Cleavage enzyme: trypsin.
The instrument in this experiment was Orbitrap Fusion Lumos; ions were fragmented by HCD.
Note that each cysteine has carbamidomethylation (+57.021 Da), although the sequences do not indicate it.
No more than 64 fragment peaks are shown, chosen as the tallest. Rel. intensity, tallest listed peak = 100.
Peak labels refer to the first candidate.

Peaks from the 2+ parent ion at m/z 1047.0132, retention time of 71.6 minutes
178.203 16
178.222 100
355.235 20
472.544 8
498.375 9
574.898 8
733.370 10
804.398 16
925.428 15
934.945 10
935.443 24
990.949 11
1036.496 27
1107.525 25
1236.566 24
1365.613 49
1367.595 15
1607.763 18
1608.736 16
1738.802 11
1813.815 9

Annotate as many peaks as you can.
y6 (733.370), y7 (804.398), y8 (935.443), y9 (1036.496), y10 (1107.525), y11 (1236.566), y12 (1365.613), y13 (1607.763), y14 (1738.802), b3 (355.235), y15-NH3(2+) (925.428)

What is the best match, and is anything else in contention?
1) LLQMK[+114.0429]EEATMANEALMR	0.99

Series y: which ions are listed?
y6, y7, y8, y9, y10, y11, y12, y13 and y14.

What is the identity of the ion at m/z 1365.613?
The signal at m/z 1365.613 is annotated y12: the last 12 residues (EEATMANEALMR), charge 1+.

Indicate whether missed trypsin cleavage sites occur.
It has none.